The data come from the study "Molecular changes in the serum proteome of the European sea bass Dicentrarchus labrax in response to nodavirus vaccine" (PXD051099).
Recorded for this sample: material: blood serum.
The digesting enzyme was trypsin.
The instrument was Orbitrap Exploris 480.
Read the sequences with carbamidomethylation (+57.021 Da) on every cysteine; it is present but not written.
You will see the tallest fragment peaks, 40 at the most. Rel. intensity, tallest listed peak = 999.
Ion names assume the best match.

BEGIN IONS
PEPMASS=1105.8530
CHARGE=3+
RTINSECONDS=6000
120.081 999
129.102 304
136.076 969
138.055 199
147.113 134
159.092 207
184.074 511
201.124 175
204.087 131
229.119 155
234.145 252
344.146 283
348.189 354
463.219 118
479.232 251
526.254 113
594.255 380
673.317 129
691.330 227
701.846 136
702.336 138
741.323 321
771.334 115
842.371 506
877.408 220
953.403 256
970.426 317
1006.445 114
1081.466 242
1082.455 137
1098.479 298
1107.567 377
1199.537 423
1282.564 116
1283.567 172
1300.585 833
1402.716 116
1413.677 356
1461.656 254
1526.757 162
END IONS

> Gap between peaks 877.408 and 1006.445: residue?
The step is 129.037; glutamate (E) has residue mass 129.043 and matches it.

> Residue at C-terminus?
Lysine, K.

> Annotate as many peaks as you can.
* 147.113 = y1
* 234.145 = y2
* 348.189 = y3
* 479.232 = y4
* 594.255 = y5
* 741.323 = y6
* 842.371 = y7
* 970.426 = y8
* 1098.479 = y9
* 1199.537 = y10
* 1300.585 = y11
* 1413.677 = y12
* 1526.757 = y13
* 229.119 = b2
* 344.146 = b3
* 691.330 = b6
* 877.408 = b7
* 1006.445 = b8
* 129.102 = y1-H2O
* 953.403 = y8-NH3
* 1081.466 = y9-NH3
* 1282.564 = y11-H2O
* 1283.567 = y11-NH3
* 673.317 = b6-H2O
* 1461.656 = b13-H2O
* 201.124 = a2
* 463.219 = int. DFSL
* 120.081 = imm(F)
* 136.076 = imm(Y)
* 159.092 = imm(W)

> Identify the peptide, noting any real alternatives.
VEDFSLWEDTGLSYFLITTQQTFDMNSK
Confidence: 99%

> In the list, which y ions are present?
y1, y2, y3, y4, y5, y6, y7, y8, y9, y10, y11, y12 and y13.

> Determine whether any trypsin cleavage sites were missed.
No.